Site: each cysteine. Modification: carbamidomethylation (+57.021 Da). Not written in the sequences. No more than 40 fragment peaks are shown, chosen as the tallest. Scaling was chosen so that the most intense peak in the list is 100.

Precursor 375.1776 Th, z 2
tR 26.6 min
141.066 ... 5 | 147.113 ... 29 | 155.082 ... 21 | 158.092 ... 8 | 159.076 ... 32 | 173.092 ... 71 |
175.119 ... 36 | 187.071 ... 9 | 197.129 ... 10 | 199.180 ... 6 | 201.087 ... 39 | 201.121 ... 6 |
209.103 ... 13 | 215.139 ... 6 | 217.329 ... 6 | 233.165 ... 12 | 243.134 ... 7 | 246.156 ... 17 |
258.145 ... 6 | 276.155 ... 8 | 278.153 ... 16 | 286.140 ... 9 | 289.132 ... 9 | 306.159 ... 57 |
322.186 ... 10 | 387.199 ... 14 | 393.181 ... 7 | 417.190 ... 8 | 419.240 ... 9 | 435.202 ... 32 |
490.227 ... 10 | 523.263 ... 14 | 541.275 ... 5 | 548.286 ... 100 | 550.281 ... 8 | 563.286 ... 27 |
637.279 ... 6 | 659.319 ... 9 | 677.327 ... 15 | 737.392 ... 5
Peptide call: DAGLDMK (0.98)
Modified residues: none
Molecular formula: C30H52N8O12S
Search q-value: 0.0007
Protein match: Complement C3 (LOC528040, E1B805)
Protein positions: 640-646
Taxon: Bos taurus
Matched peaks: [(147.11, "y1 +K"), (278.15, "y2 +M"), (393.18, "y3 +D"), (563.29, "y5 +GL"), (187.07, "b2 +DA"), (159.08, "a2")]

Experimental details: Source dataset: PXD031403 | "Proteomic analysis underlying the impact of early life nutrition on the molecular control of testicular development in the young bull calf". This one is from Bos taurus. Sample conditions: material: testes parenchyma. The protease used was trypsin. MS/MS on Q Exactive, fragmentation by HCD.